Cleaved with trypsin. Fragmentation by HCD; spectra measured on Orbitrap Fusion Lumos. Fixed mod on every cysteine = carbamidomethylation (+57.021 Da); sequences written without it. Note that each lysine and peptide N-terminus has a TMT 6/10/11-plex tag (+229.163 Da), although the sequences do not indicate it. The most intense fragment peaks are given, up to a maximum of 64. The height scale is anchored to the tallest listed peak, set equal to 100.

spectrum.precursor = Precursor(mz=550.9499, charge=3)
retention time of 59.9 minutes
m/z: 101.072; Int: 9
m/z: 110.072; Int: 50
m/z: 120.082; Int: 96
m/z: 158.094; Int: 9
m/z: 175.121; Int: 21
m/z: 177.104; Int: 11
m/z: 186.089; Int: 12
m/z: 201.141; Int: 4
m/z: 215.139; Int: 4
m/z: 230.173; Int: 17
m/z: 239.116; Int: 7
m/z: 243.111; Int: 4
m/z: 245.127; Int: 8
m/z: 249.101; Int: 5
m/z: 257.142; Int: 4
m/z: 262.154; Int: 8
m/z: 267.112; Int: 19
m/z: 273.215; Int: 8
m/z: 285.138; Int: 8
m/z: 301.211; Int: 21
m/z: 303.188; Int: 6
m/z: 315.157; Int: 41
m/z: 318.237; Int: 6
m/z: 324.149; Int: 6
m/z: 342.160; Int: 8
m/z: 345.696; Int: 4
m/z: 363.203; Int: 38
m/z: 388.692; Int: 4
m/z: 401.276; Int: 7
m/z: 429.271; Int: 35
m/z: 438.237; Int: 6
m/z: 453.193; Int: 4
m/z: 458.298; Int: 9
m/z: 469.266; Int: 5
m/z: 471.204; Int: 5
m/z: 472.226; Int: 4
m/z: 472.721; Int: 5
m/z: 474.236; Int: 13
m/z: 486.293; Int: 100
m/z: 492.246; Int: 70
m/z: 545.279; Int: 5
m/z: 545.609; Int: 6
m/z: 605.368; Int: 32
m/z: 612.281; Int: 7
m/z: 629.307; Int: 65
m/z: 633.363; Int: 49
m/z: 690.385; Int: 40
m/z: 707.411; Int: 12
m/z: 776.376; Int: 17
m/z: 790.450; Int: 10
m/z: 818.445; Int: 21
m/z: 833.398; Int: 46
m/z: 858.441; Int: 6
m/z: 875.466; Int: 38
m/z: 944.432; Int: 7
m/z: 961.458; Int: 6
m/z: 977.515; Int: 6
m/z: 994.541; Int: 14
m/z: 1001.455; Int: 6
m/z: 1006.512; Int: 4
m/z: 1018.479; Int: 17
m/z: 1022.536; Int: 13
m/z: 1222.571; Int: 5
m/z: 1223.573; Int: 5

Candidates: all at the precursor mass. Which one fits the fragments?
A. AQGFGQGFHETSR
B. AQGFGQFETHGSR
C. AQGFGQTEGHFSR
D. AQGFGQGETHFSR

Which one? A, AQGFGQGFHETSR. The b and y ion matches total 20 for A, 12 for B, 12 for C and 15 for D.

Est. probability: 99%
Marked peaks:
immonium Q	101.072
immonium H	110.072
immonium F	120.082
y(1)-NH3	158.094
y(1)	175.121
int(QG)	186.089
whole tag	230.173
int(HE-CO)	239.116
int(GQG)	243.111
y(2)-NH3	245.127
int(HE-H2O)	249.101
int(FH-CO)	257.142
y(2)	262.154
int(HE)	267.112
a(1)	273.215
int(FH)	285.138
b(1)	301.211
y(5) 2+	315.157
int(GFH)	342.160
y(3)	363.203
y(6) 2+	388.692
a(2)	401.276
b(2)	429.271
a(3)	458.298
b(3)-NH3	469.266
int(GFHE)	471.204
y(8)-H2O 2+	472.226
y(8)-NH3 2+	472.721
y(4)-H2O	474.236
b(3)	486.293
y(4)	492.246
p-NH3 3+	545.279
p-NH3 3+ M+1	545.609
a(4)	605.368
y(5)-NH3	612.281
y(5)	629.307
b(4)	633.363
b(5)	690.385
y(6)	776.376
a(6)	790.450
b(6)	818.445
y(7)	833.398
b(7)-NH3	858.441
b(7)	875.466
y(8)-NH3	944.432
y(8)	961.458
a(8)	994.541
y(9)-NH3	1001.455
y(9)	1018.479
b(8)	1022.536
y(11)	1222.571
y(11) M+1	1223.573